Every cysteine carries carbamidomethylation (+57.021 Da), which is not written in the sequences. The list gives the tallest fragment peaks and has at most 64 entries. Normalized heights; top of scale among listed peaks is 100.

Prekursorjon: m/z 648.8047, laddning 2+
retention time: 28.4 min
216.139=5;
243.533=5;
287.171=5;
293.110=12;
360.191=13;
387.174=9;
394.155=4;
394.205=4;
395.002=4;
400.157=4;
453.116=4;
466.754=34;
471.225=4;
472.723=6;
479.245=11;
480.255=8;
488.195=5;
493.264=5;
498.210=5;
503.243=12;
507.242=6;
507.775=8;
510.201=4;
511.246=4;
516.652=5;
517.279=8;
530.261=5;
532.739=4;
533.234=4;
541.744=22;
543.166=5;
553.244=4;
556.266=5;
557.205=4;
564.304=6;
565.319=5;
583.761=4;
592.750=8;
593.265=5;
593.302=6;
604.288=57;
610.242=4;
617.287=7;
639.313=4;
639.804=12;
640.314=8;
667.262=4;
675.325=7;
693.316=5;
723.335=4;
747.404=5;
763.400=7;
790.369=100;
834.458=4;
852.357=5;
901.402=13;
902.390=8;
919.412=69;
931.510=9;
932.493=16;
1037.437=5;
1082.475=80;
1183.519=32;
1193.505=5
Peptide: LTYEWTSDGPK - 0.99
Calculated monoisotopic mass: 1295.6034 Da; Precursor error: -6.6 ppm; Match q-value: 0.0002; Residues whose order the peaks leave open: S7-K11
Assignments:
mz,ion
293.11,internal YE
360.19,b3-H2O
387.17,y7-NH3²⁺
479.25,a4
503.24,y5
507.24,b4
532.74,y9-H2O²⁺
541.74,y9²⁺
604.29,y6
639.80,precursor-H2O²⁺
693.32,b5
790.37,y7
901.40,y8-H2O
902.39,y8-NH3
919.41,y8
1082.48,y9
1183.52,y10

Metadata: The sample was prepared from Mycobacterium phage Bxb1. Conditions of this sample: material: purified phage particles; extract: SDS lysate, S-trap tryptic digest. The peptides come from proteins digested with trypsin. Instrument of acquisition: timsTOF Pro 2.